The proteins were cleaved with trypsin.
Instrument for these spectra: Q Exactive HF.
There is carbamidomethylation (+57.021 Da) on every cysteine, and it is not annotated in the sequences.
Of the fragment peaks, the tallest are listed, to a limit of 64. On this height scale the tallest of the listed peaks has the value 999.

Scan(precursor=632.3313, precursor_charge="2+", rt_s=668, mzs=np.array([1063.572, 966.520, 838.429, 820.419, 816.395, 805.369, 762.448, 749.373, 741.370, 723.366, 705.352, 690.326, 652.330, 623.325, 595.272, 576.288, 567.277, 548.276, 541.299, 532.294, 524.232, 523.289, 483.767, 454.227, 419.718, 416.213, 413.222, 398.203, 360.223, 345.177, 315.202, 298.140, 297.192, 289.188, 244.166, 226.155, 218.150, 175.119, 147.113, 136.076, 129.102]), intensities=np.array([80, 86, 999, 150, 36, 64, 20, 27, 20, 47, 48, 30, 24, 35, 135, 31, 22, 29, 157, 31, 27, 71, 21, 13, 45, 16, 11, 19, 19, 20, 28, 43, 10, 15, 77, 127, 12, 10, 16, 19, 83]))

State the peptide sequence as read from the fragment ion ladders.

The precursor ion at m/z 632.3313 carries charge 2+, so its neutral mass is 1262.648 Da.

y ions, from the C-terminus, starting at water plus a proton (19.018):
y1 147.113: +128.095 = K
y2 244.166: +97.053 = P
y3 315.202: +71.036 = A
y5 541.299: +226.097 = a gap that fits E + P (order open)
y 838.429: +297.130 = a gap (residues unknown)
y 966.520: +128.091 = K
y 1063.572: +97.052 = P
Final y -> MH+: 200.08 = a gap that fits A + E (order open)

b ions, from the N-terminus, starting at a proton (1.007):
b 298.140: +297.133 = a gap (residues unknown)
b 523.289: +225.149 = a gap that fits K + P (order open)
b 723.366: +200.077 = a gap that fits A + E (order open)
b 820.419: +97.053 = P

b 523.289 plus y 838.429 differs from the neutral mass plus two protons by 97.06 = P
b 820.419 plus y 315.202 differs from the neutral mass plus two protons by 129.04 = E

Putting the steps together: [200.08 Da]PKP[200.077 Da]PEAPK. This is not a full sequence.

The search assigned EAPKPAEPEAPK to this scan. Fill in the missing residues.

- EA: calculated 200.080, observed 200.08
- AE: calculated 200.080, observed 200.077
Peptide mass: 1262.651 Da (calculated).

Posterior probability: 99%
Marked peaks: 129.102 is y1-H2O, 147.113 is y1, 226.155 is y2-H2O, 244.166 is y2, 297.192 is y3-H2O, 298.140 is b3, 315.202 is y3, 419.718 is y8^2, 483.767 is y9^2, 523.289 is b5, 524.232 is internal-PAEPE, 532.294 is y10^2, 541.299 is y5, 595.272 is internal-PAEPEA, 623.325 is parent-H2O^2, 652.330 is y6-H2O, 705.352 is b7-H2O, 723.366 is b7, 820.419 is b8, 838.429 is y8, 966.520 is y9, 1063.572 is y10